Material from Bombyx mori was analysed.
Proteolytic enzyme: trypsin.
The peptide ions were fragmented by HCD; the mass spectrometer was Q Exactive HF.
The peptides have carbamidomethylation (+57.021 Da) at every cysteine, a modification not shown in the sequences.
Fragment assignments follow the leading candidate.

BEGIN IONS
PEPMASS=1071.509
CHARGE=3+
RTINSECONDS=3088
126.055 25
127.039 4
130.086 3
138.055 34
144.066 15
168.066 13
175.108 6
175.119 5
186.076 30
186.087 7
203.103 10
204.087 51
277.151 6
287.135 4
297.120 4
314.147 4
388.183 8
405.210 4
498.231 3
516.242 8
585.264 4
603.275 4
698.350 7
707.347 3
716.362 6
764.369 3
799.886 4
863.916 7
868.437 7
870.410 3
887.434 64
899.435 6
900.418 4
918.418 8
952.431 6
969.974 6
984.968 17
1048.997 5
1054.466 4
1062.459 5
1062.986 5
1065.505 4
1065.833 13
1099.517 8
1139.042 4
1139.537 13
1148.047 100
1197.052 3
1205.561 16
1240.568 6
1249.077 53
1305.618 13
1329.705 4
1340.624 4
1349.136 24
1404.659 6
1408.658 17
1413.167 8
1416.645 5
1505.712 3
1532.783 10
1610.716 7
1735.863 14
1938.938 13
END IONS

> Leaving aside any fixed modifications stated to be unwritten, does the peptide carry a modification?
No, there is none to report.

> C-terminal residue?
Arginine, R.

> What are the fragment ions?
175.119: y1 +R, 887.434: y8, 1099.517: y10 +PD, 707.347: y13^2 +ASR, 764.369: y14^2 +N, 799.886: y15^2 +A, 863.916: y17^2 +GA, 899.435: y18^2 +A, 984.968: y20^2 +GN, 1048.997: y21^2 +Q, 1148.047: y23^2 +PT, 1205.561: y24^2 +D, 1249.077: y25^2 +S, 1305.618: y26^2 +I, 1349.136: y27^2 +S, 1413.167: y28^2 +Q, 1505.712: y30^2 +GQ, 203.103: b2 +TT, 388.183: b4 +GQ, 516.242: b5 +Q, 603.275: b6 +S, 716.362: b7 +I, 918.418: b9 +SD, 870.410: y8-NH3, 1139.042: y23-H2O^2, 1139.537: y23-NH3^2, 1197.052: y24-NH3^2, 1240.568: y25-NH3^2, 1340.624: y27-NH3^2, 1404.659: y28-NH3^2, 498.231: b5-H2O, 585.264: b6-H2O, 698.350: b7-H2O, 175.108: a2, 1065.505: precursor-H2O^3, 1065.833: precursor-NH3^3, 186.087: GQ internal, 287.135: TGQ internal, 314.147: GQQ internal

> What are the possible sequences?
TTGQQSISDPTQGNAGAANASRPDPTATNNNR, very strong, 99%

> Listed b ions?
b2, b4, b5, b6, b7 and b9.

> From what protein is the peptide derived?
Protein hook (A0A8R2QRQ5), residues 579 to 610.

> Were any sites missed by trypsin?
Missed sites: 0.